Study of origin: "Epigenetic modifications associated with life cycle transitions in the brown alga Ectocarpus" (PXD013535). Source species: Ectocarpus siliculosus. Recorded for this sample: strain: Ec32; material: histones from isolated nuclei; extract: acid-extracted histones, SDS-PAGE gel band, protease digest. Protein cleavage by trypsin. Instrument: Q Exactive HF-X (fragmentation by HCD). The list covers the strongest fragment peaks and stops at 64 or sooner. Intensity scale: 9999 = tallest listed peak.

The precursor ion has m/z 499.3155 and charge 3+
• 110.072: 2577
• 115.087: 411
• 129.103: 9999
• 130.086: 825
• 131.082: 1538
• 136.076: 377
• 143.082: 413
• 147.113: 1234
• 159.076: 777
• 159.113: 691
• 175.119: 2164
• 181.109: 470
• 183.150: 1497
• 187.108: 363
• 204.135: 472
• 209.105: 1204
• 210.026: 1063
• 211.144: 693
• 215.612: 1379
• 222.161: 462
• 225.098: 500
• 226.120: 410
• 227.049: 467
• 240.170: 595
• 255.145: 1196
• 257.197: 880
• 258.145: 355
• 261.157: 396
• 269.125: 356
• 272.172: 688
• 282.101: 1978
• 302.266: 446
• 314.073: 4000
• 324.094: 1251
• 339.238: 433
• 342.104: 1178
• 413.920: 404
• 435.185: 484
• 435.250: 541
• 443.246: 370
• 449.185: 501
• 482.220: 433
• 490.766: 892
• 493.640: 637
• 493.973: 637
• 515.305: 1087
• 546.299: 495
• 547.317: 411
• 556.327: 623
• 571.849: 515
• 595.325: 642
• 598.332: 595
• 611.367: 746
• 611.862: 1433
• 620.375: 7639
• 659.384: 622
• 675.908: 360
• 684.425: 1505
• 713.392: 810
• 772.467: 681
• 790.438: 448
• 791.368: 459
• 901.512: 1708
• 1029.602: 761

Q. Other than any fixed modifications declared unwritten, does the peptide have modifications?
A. No modifications to list.

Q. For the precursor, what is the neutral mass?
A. That works out to 1494.925 Da: (m/z − 1.00728) × 3.

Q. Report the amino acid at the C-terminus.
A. K = lysine.

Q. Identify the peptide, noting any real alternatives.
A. KKPLKEILRENK 0.99

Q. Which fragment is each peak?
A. 129.103 [b2^2], 620.375 [y10^2], 901.512 [y7], 131.082 [y2^2], 684.425 [y11^2], 183.150 [internal PL-CO], 611.862 [y10-NH3^2], 147.113 [y1], 515.305 [y8^2], 257.197 [b2], 130.086 [y1-NH3], 1029.602 [y8], 611.367 [y10-H2O^2], 211.144 [internal PL], 772.467 [y6], 493.973 [p-NH3^3 isotope], 493.640 [p-NH3^3], 659.384 [y5], 240.170 [b2-NH3], 571.849 [y9^2], 546.299 [y4], 339.238 [internal KPL], 413.920 [y10^3], 261.157 [y2], 675.908 [y11-NH3^2], 258.145 [internal KE]